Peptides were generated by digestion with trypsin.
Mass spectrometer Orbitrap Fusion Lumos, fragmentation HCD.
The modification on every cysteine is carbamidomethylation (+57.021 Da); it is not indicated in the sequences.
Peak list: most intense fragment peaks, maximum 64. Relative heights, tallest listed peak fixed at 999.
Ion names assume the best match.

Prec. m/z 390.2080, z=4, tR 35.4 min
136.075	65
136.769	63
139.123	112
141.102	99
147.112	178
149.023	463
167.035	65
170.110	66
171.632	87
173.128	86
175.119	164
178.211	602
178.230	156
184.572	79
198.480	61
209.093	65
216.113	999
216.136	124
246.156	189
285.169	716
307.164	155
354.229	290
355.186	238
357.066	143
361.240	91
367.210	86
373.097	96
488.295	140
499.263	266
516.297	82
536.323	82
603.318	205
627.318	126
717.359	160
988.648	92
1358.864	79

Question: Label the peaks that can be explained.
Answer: 175.119 -> y1 | 246.156 -> y2 | 285.169 -> b2 | 367.210 -> b3-NH3 | 488.295 -> y3 | 499.263 -> b4 | 603.318 -> y4 | 627.318 -> b5 | 717.359 -> y5

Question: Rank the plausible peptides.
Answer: RQVDQLTNDK[+114.0429]AR 99%

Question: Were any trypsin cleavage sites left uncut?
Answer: 1 skipped, after R1.

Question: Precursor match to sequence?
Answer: With a calculated m/z of 390.2078, the error comes to +0.6 ppm.